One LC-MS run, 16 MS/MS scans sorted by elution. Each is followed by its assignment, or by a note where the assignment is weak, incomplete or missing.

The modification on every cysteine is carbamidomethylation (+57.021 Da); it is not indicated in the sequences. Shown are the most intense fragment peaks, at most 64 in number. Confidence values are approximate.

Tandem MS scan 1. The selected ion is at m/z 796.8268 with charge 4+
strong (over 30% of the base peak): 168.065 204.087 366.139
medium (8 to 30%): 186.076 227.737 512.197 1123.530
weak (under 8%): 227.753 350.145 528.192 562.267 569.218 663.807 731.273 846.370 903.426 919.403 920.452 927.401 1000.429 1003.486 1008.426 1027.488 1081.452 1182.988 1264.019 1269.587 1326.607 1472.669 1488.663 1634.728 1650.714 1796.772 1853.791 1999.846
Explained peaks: none
Interpretation: unidentified

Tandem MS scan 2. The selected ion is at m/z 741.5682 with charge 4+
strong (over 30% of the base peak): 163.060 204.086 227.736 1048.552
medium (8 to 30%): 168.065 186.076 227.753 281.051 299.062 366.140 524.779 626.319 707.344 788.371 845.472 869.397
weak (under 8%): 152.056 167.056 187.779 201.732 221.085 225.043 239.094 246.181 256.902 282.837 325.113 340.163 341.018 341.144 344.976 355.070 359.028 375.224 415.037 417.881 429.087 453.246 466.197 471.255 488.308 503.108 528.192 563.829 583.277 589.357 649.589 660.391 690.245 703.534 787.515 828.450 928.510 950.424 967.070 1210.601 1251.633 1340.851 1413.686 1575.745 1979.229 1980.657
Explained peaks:
y2 246.181
y3 375.224
y4 488.308
y5 589.357
y6 660.391
b5 471.255
b4-H2O 340.163
b4-NH3 341.144
b5-H2O 453.246
b6-NH3 583.277
HexNAc-2H2O oxonium 168.065
HexNAc-H2O oxonium 186.076
HexNAc oxonium 204.086
HexHexNAc oxonium 366.140
Y2^3 417.881
Y1^2 524.779
Hex2HexNAc oxonium 528.192
Y2^2 626.319
Y3^2 707.344
Y4^2 788.371
Y0 845.472
Y5^2 869.397
Y1 1048.552
Y2 1251.633
Y3 1413.686
Y4 1575.745
Interpretation: ANATIEVK plus an N-glycan near 2118 Da; its composition is open, 90%

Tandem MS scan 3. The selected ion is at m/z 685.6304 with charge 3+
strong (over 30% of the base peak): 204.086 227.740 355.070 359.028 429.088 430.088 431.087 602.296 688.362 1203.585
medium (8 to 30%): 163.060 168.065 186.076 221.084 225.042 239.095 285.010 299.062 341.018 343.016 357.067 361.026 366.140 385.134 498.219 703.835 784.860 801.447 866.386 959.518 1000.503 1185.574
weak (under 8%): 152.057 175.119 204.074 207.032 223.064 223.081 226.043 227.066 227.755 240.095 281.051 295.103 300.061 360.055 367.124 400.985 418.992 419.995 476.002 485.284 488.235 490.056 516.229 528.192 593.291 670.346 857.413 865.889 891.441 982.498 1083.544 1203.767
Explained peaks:
y1 175.119
y4 485.284
b5 516.229
b2-H2O 227.066
b4-H2O 385.134
b5-H2O 498.219
a5 488.235
HexNAc-2H2O oxonium 168.065
HexNAc-H2O oxonium 186.076
HexNAc oxonium 204.086
HexHexNAc oxonium 366.140
Hex2HexNAc oxonium 528.192
Y1^2 602.296
Y2^2 703.835
Y3^2 784.860
Y4^2 865.889
Y0 1000.503
Y1 1203.585
Y4^2 13C 866.386
Interpretation: EDGTLPVN(HexNAc2Hex4)R, 90%

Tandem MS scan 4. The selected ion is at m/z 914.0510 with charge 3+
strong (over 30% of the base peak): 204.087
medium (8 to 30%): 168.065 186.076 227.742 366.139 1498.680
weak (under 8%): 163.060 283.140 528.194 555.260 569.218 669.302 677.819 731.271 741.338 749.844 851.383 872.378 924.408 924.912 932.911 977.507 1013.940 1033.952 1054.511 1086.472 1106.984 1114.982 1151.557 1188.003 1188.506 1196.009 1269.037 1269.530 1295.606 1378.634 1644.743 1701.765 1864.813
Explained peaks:
y4 555.260
y5 669.302
y9 1054.511
y10 1151.557
b8 741.338
HexNAc-2H2O oxonium 168.065
HexNAc-H2O oxonium 186.076
HexNAc oxonium 204.087
HexHexNAc oxonium 366.139
Hex2HexNAc oxonium 528.194
Y1^2 749.844
Y2^2 851.383
Y2+Fuc^2 924.408
Y0 1295.606
Y1 1498.680
Y1+Fuc 1644.743
Y2 1701.765
internal PGQ 283.140
Y2+Fuc^2 13C 924.912
Interpretation: GSPGQTVN(HexNAc4Hex3Fuc1)FTCK, 90%

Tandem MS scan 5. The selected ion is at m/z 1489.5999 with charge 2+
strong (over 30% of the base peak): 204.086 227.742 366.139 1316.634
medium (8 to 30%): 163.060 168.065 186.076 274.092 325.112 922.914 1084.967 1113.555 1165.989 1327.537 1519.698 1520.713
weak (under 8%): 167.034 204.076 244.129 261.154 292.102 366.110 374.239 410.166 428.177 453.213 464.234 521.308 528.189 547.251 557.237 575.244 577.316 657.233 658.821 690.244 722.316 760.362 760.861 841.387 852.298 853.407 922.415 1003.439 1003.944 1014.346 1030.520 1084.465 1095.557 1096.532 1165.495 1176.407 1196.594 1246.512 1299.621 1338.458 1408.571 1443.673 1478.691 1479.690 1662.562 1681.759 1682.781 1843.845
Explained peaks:
y2 261.154
y3 374.239
y4 521.308
b8 853.407
y2-NH3 244.129
b5-H2O 428.177
b6-H2O 575.244
b7-H2O 722.316
HexNAc-2H2O oxonium 168.065
HexNAc-H2O oxonium 186.076
HexNAc oxonium 204.086
HexHexNAc oxonium 366.139
Hex2HexNAc oxonium 528.189
Y1^2 658.821
Y2^2 760.362
Y3^2 841.387
Y4^2 922.415
Y5^2 1003.439
Y0 1113.555
Y1 1316.634
Y2 1519.698
Y3 1681.759
Y4 1843.845
internal GTFF 453.213
Y2^2 13C 760.861
Y4^2 13C 922.914
Y5^2 13C 1003.944
Y2 13C 1520.713
Interpretation: SAEGTFFINK, glycosylated (about 1865 Da of glycan, composition uncertain), 90%

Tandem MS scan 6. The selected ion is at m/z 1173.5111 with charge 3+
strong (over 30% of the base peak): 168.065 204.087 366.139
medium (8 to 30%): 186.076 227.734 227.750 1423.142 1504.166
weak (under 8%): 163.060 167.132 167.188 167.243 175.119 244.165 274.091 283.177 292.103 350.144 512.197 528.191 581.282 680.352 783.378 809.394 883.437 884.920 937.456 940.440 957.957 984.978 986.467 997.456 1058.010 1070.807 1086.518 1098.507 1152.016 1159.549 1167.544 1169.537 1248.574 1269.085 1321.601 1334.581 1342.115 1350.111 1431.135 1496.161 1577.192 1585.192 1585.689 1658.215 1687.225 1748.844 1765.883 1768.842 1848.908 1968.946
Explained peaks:
y1 175.119
y4 581.282
y5 680.352
y6 809.394
y7 940.440
y8 997.456
y9 1098.507
y10 1169.537
y14^2 783.378
b11 1086.518
HexNAc-2H2O oxonium 168.065
HexNAc-H2O oxonium 186.076
HexNAc oxonium 204.087
HexHexNAc oxonium 366.139
HexHexNAcFuc oxonium 512.197
Hex2HexNAc oxonium 528.191
Y0^2 883.437
Y1^2 984.978
Y1+Fuc^2 1058.010
Y2+Fuc^2 1159.549
Y3^2 1167.544
Y4^2 1248.574
Y0 1765.883
Y1 1968.946
internal PGK 283.177
Interpretation: ISPGKNATGMEVGWYR, glycosylated (about 1753 Da of glycan, composition uncertain), 90%

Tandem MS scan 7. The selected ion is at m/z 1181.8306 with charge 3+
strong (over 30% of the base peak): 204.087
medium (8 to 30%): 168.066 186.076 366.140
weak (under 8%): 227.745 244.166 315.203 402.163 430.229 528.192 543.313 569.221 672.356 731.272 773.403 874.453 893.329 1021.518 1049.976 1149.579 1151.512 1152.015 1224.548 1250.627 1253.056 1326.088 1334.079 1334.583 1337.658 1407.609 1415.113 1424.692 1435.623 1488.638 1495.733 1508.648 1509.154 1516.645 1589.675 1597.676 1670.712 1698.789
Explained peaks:
y2 244.166
y3 315.203
y4 430.229
y5 543.313
y6 672.356
y7 773.403
y8 874.453
y9 1021.518
y10 1149.579
y11 1250.627
y12 1337.658
y13 1424.692
y14 1495.733
b4 402.163
HexNAc-2H2O oxonium 168.066
HexNAc-H2O oxonium 186.076
HexNAc oxonium 204.087
HexHexNAc oxonium 366.140
Hex2HexNAc oxonium 528.192
Y0^2 1049.976
Y1^2 1151.512
Y1+Fuc^2 1224.548
Y2^2 1253.056
Y2+Fuc^2 1326.088
Y3^2 1334.079
Y4^2 1415.113
Y1^2 13C 1152.015
Y3^2 13C 1334.583
Interpretation: GTN(HexNAc4Hex3Fuc1)ESDASSTQFTTEIDAPK, 90%

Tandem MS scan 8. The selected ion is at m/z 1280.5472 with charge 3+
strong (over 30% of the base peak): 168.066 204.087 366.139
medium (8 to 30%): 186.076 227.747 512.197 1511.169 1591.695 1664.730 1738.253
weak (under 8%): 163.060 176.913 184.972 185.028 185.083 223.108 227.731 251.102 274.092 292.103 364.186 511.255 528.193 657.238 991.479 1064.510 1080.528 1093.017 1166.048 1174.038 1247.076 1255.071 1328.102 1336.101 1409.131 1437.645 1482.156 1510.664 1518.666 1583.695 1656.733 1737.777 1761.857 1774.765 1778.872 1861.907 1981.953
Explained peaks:
b2 251.102
b3 364.186
b4 511.255
a2 223.108
HexNAc-2H2O oxonium 168.066
HexNAc-H2O oxonium 186.076
HexNAc oxonium 204.087
NeuAc-H2O oxonium 274.092
NeuAc oxonium 292.103
HexHexNAc oxonium 366.139
HexHexNAcFuc oxonium 512.197
Hex2HexNAc oxonium 528.193
HexHexNAcNeuAc oxonium 657.238
Y1^2 991.479
Y1+Fuc^2 1064.510
Y2^2 1093.017
Y2+Fuc^2 1166.048
Y3^2 1174.038
Y4^2 1255.071
Y5^2 1336.101
Y0 1778.872
Y1 1981.953
Interpretation: SYIFIYDGNKN(HexNAc4Hex5Fuc1NeuAc1)STTR with an M+1 precursor, 90%

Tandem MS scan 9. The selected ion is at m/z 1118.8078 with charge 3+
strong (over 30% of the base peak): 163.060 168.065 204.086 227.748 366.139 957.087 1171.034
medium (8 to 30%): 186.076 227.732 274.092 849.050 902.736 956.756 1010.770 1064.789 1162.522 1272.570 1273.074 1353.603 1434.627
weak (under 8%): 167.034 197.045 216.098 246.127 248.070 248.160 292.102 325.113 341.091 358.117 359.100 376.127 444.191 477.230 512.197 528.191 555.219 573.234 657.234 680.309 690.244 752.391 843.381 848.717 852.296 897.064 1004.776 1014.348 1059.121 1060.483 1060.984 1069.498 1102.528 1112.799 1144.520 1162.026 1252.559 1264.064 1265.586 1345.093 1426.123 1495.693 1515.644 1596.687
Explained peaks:
y2 248.160
y4 477.230
y6 752.391
b2 216.098
b3 376.127
b3-H2O 358.117
b3-NH3 359.100
b5-NH3 573.234
b12-H2O 1515.644
HexNAc-2H2O oxonium 168.065
HexNAc-H2O oxonium 186.076
HexNAc oxonium 204.086
HexHexNAc oxonium 366.139
Hex2HexNAc oxonium 528.191
Y2^3 848.717
Y3^3 902.736
Y4^3 956.756
Y5^3 1010.770
Y0^2 1069.498
Y1^2 1171.034
Y2^2 1272.570
Y3^2 1353.603
Y4^2 1434.627
internal SC 248.070
Y2^3 13C 849.050
Y4^3 13C 957.087
Y2^2 13C 1273.074
Interpretation: QSCITEQTQYFFKNDTK with an N-glycan of about 1216 Da, composition not settled, 90%

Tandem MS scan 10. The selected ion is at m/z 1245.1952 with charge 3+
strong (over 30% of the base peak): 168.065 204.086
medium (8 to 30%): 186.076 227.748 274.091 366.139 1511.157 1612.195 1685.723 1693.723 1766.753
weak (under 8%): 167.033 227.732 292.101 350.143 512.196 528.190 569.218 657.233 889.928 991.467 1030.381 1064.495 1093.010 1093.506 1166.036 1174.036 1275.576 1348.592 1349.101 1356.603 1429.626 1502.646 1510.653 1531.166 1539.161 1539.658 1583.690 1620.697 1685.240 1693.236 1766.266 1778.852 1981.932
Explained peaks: none
Interpretation: none found

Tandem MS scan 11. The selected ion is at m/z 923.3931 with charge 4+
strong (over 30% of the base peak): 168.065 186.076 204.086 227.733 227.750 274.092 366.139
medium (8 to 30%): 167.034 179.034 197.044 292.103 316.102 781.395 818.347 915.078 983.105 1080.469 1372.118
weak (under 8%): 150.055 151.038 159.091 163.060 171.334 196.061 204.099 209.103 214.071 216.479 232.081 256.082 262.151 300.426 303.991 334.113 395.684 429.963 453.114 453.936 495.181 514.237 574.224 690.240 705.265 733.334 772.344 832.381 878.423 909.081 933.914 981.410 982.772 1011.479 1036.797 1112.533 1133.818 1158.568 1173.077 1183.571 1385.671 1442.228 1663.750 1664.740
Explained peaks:
y2 262.151
y4 514.237
y7 781.395
y9 1011.479
y10 1112.533
y11 1183.571
y13 1385.671
y15 1663.750
y15^2 832.381
b2 209.103
b5 574.224
b6 705.265
b7 818.347
b8 981.410
HexNAc-2H2O oxonium 168.065
HexNAc-H2O oxonium 186.076
HexNAc oxonium 204.086
NeuAc-H2O oxonium 274.092
NeuAc oxonium 292.103
HexHexNAc oxonium 366.139
Y0^3 915.078
Y1^3 982.772
Y0^2 1372.118
y15 13C 1664.740
Interpretation: AHSDYMLYVYDTTATTEPAVHDSR plus O-linked sugar of composition HexNAc1Hex1NeuAc2 (+947.323 Da), site not determined, 90%

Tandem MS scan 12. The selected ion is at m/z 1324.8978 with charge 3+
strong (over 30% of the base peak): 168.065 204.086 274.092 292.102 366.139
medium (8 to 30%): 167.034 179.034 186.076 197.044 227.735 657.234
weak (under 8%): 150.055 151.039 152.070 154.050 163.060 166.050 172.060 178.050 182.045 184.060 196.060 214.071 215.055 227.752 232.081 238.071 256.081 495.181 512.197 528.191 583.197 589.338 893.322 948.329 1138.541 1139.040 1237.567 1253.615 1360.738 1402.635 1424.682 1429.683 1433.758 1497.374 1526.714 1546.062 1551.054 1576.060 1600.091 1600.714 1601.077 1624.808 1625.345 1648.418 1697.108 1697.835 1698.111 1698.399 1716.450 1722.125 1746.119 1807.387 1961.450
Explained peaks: none
Interpretation: unknown

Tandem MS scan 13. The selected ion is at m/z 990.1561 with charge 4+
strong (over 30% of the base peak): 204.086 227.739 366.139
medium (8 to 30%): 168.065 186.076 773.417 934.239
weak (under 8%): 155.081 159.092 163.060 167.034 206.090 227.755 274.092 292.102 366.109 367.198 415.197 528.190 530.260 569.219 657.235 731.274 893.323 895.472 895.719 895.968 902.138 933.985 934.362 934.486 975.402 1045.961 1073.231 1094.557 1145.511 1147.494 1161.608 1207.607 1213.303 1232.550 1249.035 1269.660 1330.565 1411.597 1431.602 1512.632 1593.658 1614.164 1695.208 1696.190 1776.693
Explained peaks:
y3 367.198
y4 530.260
y8 975.402
y10 1145.511
y11 1232.550
b3 415.197
HexNAc-2H2O oxonium 168.065
HexNAc-H2O oxonium 186.076
HexNAc oxonium 204.086
HexHexNAc oxonium 366.139
Hex2HexNAc oxonium 528.190
Y0^2 1045.961
Y1^2 1147.494
Y2^2 1249.035
immonium W 159.092
Interpretation: LDWLGNCSGLNDESYGYK, glycosylated (about 1867 Da of glycan, composition uncertain), 90%

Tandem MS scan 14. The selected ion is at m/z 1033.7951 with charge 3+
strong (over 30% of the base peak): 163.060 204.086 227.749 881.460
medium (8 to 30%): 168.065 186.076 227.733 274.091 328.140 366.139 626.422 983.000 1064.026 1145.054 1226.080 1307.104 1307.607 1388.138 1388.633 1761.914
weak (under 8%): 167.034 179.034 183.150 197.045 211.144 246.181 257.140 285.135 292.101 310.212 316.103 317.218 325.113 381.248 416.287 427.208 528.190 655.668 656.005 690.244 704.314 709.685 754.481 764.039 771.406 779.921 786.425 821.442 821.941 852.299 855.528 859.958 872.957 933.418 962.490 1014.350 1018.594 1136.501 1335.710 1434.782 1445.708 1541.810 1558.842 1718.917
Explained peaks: none
Interpretation: no reliable match

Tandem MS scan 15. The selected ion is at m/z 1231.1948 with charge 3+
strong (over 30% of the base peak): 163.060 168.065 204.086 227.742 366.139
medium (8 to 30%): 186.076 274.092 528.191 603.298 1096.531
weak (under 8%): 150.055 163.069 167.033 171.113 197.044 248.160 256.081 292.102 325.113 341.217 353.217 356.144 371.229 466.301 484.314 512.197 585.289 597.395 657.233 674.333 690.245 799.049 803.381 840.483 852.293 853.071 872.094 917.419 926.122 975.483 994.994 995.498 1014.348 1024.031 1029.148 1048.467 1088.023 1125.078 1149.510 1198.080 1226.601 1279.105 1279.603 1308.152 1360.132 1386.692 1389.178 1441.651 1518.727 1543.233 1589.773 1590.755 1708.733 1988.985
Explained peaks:
y2 248.160
y5 603.298
y6 674.333
y7 803.381
y8 917.419
y9 1048.467
y10 1149.510
b2 171.113
b4 371.229
b5 484.314
b6 597.395
b8 840.483
b13 1386.692
y5-H2O 585.289
b4-H2O 353.217
b5-H2O 466.301
HexNAc-2H2O oxonium 168.065
HexNAc-H2O oxonium 186.076
HexNAc oxonium 204.086
HexHexNAc oxonium 366.139
Hex2HexNAc oxonium 528.191
Y2^3 799.049
Y3^3 853.071
Y0^2 994.994
Y1^2 1096.531
Y2^2 1198.080
Y3^2 1279.105
Y4^2 1360.132
Y0 1988.985
internal LLN 341.217
internal PEE 356.144
Y0^2 13C 995.498
Y3^2 13C 1279.603
Interpretation: AVISLLNETMNEAPEETK plus an N-glycan near 1703 Da; its composition is open, 90%

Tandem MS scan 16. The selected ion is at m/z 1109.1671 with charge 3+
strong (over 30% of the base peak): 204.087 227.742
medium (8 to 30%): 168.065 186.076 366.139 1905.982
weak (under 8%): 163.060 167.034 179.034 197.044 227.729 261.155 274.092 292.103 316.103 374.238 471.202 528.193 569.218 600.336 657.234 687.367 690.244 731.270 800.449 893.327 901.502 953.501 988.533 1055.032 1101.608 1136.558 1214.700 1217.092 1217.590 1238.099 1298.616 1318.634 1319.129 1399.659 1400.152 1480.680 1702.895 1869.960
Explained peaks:
y3 261.155
y4 374.238
y6 600.336
y7 687.367
y8 800.449
y9 901.502
y10 988.533
y11 1101.608
y12 1214.700
b4-H2O 471.202
HexNAc-2H2O oxonium 168.065
HexNAc-H2O oxonium 186.076
HexNAc oxonium 204.087
HexHexNAc oxonium 366.139
Hex2HexNAc oxonium 528.193
Y1^2 953.501
Y2^2 1055.032
Y4^2 1217.092
Y0 1702.895
Y1 1905.982
Y4^2 13C 1217.590
Interpretation: NCTLLLSTLSPELGGK plus an N-glycan near 1623 Da; its composition is open, 90%

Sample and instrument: Digest: trypsin. Precursors were fragmented using HCD.